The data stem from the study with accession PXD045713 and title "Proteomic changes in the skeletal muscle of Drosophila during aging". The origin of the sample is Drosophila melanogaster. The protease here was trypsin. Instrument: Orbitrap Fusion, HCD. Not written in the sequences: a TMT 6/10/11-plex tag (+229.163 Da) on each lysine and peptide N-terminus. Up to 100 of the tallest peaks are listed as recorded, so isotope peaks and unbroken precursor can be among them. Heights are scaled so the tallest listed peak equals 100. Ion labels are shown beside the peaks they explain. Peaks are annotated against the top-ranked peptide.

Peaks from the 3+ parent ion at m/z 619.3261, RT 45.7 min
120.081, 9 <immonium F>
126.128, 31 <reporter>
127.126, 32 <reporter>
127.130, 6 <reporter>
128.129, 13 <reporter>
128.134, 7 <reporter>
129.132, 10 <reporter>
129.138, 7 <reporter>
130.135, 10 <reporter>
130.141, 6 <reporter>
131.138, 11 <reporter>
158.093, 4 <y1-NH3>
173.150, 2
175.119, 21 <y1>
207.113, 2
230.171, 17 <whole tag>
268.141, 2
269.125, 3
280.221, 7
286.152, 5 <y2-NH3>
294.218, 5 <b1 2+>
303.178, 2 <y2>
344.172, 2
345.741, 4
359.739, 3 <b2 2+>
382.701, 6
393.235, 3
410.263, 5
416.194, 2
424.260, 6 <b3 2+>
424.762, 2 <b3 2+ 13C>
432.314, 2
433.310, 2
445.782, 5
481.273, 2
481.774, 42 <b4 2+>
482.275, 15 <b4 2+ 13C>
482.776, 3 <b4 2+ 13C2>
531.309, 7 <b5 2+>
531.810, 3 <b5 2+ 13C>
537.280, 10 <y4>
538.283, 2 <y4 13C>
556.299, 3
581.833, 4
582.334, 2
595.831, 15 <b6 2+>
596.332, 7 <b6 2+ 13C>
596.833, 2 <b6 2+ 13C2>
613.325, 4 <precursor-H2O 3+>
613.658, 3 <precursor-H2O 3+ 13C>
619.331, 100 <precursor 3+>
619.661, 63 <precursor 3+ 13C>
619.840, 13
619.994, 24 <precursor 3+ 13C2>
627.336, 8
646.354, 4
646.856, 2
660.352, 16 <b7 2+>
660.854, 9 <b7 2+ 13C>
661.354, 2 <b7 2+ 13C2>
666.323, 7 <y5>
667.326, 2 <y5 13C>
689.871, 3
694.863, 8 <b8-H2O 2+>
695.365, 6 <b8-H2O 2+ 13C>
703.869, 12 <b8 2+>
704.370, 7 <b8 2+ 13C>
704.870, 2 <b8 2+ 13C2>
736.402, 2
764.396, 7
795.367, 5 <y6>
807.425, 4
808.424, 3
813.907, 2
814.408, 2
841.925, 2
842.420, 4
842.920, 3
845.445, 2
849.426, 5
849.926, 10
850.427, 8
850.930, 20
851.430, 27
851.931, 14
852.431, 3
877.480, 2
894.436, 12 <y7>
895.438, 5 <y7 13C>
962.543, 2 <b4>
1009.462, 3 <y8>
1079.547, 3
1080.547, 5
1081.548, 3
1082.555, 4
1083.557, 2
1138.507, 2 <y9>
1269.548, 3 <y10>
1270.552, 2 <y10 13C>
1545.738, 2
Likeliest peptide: KMEDVEESFQR
Confidence: secure
Elemental formula: C74[13C]8H132N18[15N]2O26S
Calculated mass: 1854.9551 Da
Precursor error: +0.7 ppm
Backbone bonds with an ion: 10 of 10
Protein: Pyruvate carboxylase (Pcb, Q0E9E2)
Location: 211-221
Protein's organism: Drosophila melanogaster
Precursor neutral mass: 1854.956 Da
Order not shown by the fragments: none
Likely co-fragmented peptide: YYAHIWR [z=2] - b2 556.30, b3 627.34, b4 764.40, y6 845.45, b5 877.48